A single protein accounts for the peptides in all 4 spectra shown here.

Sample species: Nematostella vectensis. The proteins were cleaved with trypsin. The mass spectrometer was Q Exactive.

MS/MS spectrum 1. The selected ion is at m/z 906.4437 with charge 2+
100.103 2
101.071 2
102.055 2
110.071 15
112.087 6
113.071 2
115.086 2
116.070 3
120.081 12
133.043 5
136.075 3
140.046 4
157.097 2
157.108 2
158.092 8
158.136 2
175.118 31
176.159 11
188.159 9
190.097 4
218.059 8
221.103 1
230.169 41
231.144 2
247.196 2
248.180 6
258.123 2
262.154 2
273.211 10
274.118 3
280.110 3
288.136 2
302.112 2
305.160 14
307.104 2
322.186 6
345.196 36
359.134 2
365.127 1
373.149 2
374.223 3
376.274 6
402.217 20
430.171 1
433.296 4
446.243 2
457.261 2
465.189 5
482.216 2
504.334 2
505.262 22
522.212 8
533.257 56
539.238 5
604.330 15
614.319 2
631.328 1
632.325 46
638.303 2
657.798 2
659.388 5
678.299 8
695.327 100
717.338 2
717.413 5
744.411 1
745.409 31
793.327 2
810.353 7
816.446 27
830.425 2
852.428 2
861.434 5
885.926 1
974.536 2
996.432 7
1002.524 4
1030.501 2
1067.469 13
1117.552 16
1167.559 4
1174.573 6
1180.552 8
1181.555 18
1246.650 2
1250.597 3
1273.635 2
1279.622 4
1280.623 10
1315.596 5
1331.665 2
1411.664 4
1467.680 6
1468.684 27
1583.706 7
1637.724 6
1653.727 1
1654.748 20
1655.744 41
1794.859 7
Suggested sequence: [TMT6plex]-DGMVIAWDGVGC[Carbamidomethyl]FR
P(correct): 99%
Fragment assignments: 175.118 -> y1 | 322.186 -> y2 | 482.216 -> y3 | 539.238 -> y4 | 638.303 -> y5 | 695.327 -> y6 | 810.353 -> y7 | 996.432 -> y8 | 1067.469 -> y9 | 1180.552 -> y10 | 1279.622 -> y11 | 1467.680 -> y13 | 345.196 -> b1 | 402.217 -> b2 | 533.257 -> b3 | 632.325 -> b4 | 745.409 -> b5 | 816.446 -> b6 | 1002.524 -> b7 | 1117.552 -> b8 | 1174.573 -> b9 | 1273.635 -> b10 | 157.108 -> y1-H2O | 158.092 -> y1-NH3 | 305.160 -> y2-NH3 | 465.189 -> y3-NH3 | 522.212 -> y4-NH3 | 678.299 -> y6-NH3 | 793.327 -> y7-NH3 | 614.319 -> b4-H2O | 374.223 -> a2 | 505.262 -> a3 | 604.330 -> a4 | 717.413 -> a5 | 157.097 -> internal GV | 218.059 -> internal GC[Carbamidomethyl] | 258.123 -> internal AW | 274.118 -> internal WD-CO | 288.136 -> internal GMV | 302.112 -> internal WD | 359.134 -> internal WDG | 365.127 -> internal GC[Carbamidomethyl]F | 373.149 -> internal AWD | 430.171 -> internal AWDG | 112.087 -> Imm-R-NH3 | 120.081 -> Imm-F | 133.043 -> Imm-C(cam) | 230.169 -> cleaved tag

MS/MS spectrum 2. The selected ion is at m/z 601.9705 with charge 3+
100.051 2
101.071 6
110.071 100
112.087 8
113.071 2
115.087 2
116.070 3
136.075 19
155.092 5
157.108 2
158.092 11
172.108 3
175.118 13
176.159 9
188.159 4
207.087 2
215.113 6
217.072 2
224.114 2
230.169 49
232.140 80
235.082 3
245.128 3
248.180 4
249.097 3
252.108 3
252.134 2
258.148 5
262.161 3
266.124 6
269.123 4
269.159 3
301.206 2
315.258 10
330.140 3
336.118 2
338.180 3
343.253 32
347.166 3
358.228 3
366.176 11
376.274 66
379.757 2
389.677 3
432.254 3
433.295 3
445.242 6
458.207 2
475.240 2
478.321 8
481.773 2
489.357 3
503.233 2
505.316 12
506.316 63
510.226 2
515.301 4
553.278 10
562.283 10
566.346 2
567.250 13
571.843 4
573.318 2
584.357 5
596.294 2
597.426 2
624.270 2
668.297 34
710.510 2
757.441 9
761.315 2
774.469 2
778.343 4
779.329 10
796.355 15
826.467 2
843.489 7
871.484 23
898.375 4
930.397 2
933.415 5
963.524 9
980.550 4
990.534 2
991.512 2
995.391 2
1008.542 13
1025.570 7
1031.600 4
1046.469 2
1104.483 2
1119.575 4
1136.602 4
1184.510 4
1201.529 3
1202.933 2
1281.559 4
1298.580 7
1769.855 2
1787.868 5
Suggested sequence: [TMT6plex]-LYPPGNHQTGYDGR
P(correct): 99%
Fragment assignments: 175.118 -> y1 | 232.140 -> y2 | 347.166 -> y3 | 510.226 -> y4 | 567.250 -> y5 | 668.297 -> y6 | 796.355 -> y7 | 933.415 -> y8 | 1104.483 -> y10 | 1201.529 -> y11 | 1298.580 -> y12 | 343.253 -> b1 | 506.316 -> b2 | 757.441 -> b5 | 871.484 -> b6 | 1008.542 -> b7 | 1136.602 -> b8 | 157.108 -> y1-H2O | 158.092 -> y1-NH3 | 215.113 -> y2-NH3 | 330.140 -> y3-NH3 | 778.343 -> y7-H2O | 779.329 -> y7-NH3 | 389.677 -> y7-H2O++ | 458.207 -> y8-H2O++ | 1184.510 -> y11-NH3 | 1281.559 -> y12-NH3 | 990.534 -> b7-H2O | 991.512 -> b7-NH3 | 1119.575 -> b8-NH3 | 315.258 -> a1 | 478.321 -> a2 | 843.489 -> a6 | 980.550 -> a7 | 596.294 -> prec-NH3+++ | 224.114 -> internal NH-CO | 252.108 -> internal NH | 252.134 -> internal PPG | 266.124 -> internal HQ | 269.123 -> internal PGN | 336.118 -> internal GYD | 366.176 -> internal PPGN | 503.233 -> internal PPGNH | 101.071 -> Imm-Q | 110.071 -> Imm-H | 112.087 -> Imm-R-NH3 | 136.075 -> Imm-Y | 230.169 -> cleaved tag

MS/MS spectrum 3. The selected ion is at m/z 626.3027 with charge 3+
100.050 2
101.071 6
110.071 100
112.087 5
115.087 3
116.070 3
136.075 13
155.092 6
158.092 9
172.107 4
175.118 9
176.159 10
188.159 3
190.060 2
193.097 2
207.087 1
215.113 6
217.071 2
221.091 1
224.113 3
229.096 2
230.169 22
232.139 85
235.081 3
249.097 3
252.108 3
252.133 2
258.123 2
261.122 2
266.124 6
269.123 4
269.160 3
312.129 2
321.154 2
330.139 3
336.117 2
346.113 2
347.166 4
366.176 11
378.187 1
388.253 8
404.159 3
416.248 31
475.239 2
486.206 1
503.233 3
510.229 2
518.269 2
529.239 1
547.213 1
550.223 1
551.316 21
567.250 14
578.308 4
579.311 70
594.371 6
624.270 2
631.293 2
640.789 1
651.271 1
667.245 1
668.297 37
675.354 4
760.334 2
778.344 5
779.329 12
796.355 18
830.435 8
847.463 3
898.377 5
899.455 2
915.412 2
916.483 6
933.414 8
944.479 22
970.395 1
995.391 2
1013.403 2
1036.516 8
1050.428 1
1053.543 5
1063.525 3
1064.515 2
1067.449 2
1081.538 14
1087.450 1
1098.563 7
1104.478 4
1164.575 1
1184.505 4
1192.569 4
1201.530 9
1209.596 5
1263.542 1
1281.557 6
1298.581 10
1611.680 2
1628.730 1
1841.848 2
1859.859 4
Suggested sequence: [TMT6plex]-WYPPGNHQTGYDGR
P(correct): 99%
Fragment assignments: 175.118 -> y1 | 232.139 -> y2 | 347.166 -> y3 | 510.229 -> y4 | 567.250 -> y5 | 668.297 -> y6 | 796.355 -> y7 | 933.414 -> y8 | 1104.478 -> y10 | 1201.530 -> y11 | 1298.581 -> y12 | 416.248 -> b1 | 579.311 -> b2 | 830.435 -> b5 | 944.479 -> b6 | 1081.538 -> b7 | 1209.596 -> b8 | 158.092 -> y1-NH3 | 215.113 -> y2-NH3 | 330.139 -> y3-NH3 | 550.223 -> y5-NH3 | 651.271 -> y6-NH3 | 778.344 -> y7-H2O | 779.329 -> y7-NH3 | 1087.450 -> y10-NH3 | 1184.505 -> y11-NH3 | 1281.557 -> y12-NH3 | 640.789 -> y12-H2O++ | 1063.525 -> b7-H2O | 1064.515 -> b7-NH3 | 1192.569 -> b8-NH3 | 1628.730 -> b12-NH3 | 388.253 -> a1 | 551.316 -> a2 | 916.483 -> a6 | 1053.543 -> a7 | 193.097 -> internal GY-CO | 221.091 -> internal GY | 224.113 -> internal NH-CO | 252.108 -> internal NH | 252.133 -> internal PPG | 261.122 -> internal YP | 266.124 -> internal HQ | 269.123 -> internal PGN | 336.117 -> internal GYD | 366.176 -> internal PPGN | 503.233 -> internal PPGNH | 631.293 -> internal PPGNHQ | 101.071 -> Imm-Q | 110.071 -> Imm-H | 112.087 -> Imm-R-NH3 | 136.075 -> Imm-Y | 230.169 -> cleaved tag

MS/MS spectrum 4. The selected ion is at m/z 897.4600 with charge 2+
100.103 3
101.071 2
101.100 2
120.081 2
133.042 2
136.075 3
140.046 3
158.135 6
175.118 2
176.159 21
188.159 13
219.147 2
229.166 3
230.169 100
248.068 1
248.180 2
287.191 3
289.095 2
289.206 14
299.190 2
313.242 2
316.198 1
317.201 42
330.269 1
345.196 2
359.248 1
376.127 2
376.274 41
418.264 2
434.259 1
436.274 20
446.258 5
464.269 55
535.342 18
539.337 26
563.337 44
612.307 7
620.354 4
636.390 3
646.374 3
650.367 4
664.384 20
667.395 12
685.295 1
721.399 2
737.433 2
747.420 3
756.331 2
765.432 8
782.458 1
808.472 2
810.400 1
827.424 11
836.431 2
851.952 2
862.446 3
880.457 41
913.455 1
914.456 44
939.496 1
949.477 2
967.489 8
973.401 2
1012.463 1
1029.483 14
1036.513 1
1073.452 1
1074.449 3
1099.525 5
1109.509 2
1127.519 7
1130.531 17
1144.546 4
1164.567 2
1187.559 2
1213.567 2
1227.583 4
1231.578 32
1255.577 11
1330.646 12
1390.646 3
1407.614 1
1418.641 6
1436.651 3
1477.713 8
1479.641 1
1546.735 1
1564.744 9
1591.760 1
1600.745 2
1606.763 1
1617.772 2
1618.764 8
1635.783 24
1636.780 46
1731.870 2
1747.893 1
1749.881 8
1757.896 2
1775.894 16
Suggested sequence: [TMT6plex]-SFVTTDSC[Carbamidomethyl]QYK[TMT6plex]
P(correct): 99%
Fragment assignments: 376.274 -> y1 | 539.337 -> y2 | 667.395 -> y3 | 827.424 -> y4 | 914.456 -> y5 | 1029.483 -> y6 | 1130.531 -> y7 | 1231.578 -> y8 | 1330.646 -> y9 | 1477.713 -> y10 | 317.201 -> b1 | 464.269 -> b2 | 563.337 -> b3 | 664.384 -> b4 | 765.432 -> b5 | 880.457 -> b6 | 967.489 -> b7 | 1127.519 -> b8 | 1255.577 -> b9 | 1418.641 -> b10 | 359.248 -> y1-NH3 | 650.367 -> y3-NH3 | 810.400 -> y4-NH3 | 1012.463 -> y6-NH3 | 1213.567 -> y8-H2O | 446.258 -> b2-H2O | 646.374 -> b4-H2O | 747.420 -> b5-H2O | 862.446 -> b6-H2O | 949.477 -> b7-H2O | 1109.509 -> b8-H2O | 289.206 -> a1 | 436.274 -> a2 | 535.342 -> a3 | 636.390 -> a4 | 737.433 -> a5 | 939.496 -> a7 | 1099.525 -> a8 | 1227.583 -> a9 | 1390.646 -> a10 | 248.068 -> internal SC[Carbamidomethyl] | 289.095 -> internal C[Carbamidomethyl]Q | 376.127 -> internal SC[Carbamidomethyl]Q | 101.071 -> Imm-Q | 120.081 -> Imm-F | 133.042 -> Imm-C(cam) | 136.075 -> Imm-Y | 230.169 -> cleaved tag

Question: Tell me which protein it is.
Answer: Uncharacterized protein (NEMVEDRAFT_v1g214960, A7SNH9).

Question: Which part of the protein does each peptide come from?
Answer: WYPPGNHQTGYDGR (531-544), DGMVIAWDGVGCFR (611-624), LYPPGNHQTGYDGR (922-935), SFVTTDSCQYK (1126-1136).

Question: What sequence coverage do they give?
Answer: 53 of 1181 residues covered (4%).